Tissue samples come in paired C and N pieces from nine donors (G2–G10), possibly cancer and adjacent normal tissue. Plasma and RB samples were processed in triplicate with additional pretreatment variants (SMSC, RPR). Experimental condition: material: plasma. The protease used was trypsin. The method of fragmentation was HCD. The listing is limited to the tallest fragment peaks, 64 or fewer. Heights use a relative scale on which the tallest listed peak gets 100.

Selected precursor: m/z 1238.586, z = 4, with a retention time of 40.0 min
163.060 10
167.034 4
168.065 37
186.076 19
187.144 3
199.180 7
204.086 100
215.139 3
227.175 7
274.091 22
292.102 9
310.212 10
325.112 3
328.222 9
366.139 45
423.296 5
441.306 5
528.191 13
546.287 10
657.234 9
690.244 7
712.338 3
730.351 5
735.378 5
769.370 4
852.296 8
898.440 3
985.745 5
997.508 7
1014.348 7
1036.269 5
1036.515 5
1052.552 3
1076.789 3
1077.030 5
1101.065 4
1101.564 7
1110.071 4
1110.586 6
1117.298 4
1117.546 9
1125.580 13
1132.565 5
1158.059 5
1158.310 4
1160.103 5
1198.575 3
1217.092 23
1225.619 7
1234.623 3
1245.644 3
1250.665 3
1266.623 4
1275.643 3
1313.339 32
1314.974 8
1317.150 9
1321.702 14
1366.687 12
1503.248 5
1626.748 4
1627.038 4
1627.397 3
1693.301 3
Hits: unidentified
Measured neutral mass: 4950.315 Da